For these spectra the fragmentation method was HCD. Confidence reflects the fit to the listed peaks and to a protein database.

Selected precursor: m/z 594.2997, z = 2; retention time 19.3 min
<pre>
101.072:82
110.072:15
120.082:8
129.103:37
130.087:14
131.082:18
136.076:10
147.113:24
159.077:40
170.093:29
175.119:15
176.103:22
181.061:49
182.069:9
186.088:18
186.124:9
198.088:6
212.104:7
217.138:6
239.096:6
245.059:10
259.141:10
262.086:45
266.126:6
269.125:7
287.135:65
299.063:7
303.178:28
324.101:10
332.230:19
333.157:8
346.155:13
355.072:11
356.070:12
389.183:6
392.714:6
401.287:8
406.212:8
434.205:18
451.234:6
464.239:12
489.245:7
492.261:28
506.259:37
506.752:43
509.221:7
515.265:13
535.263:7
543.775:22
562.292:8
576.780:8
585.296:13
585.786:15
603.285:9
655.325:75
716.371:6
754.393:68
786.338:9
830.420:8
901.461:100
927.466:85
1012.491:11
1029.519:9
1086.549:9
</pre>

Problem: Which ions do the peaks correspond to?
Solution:
m/z 147.113: y1
m/z 332.230: y3
m/z 492.261: y4
m/z 655.325: y5
m/z 754.393: y6
m/z 901.461: y7
m/z 451.234: y7^2
m/z 1029.519: y8
m/z 515.265: y8^2
m/z 1086.549: y9
m/z 543.775: y9^2
m/z 159.077: b2
m/z 287.135: b3
m/z 434.205: b4
m/z 129.103: y1-H2O
m/z 130.087: y1-NH3
m/z 1012.491: y8-NH3
m/z 506.752: y8-NH3^2
m/z 535.263: y9-NH3^2
m/z 269.125: b3-H2O
m/z 131.082: a2
m/z 259.141: a3
m/z 406.212: a4
m/z 585.296: p-H2O^2
m/z 585.786: p-NH3^2
m/z 186.088: internal GQ
m/z 186.124: internal GK
m/z 324.101: internal YC(cam)
m/z 333.157: internal GQF
m/z 346.155: internal C(cam)GK
m/z 509.221: internal YC(cam)GK
m/z 101.072: immonium Q
m/z 120.082: immonium F
m/z 136.076: immonium Y

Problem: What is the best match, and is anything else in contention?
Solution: TGQFVYC(cam)GKK
Probability correct: 0.99

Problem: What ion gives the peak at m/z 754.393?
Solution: The ion at m/z 754.393 is y6, corresponding to the last 6 residues (VYCGKK), charge 1+.

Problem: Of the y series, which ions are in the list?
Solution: y1, y3, y4, y5, y6, y7, y8 and y9.

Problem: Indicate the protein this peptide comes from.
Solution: Large ribosomal subunit protein uL2 (RPL8, P62917), residues 84 to 93.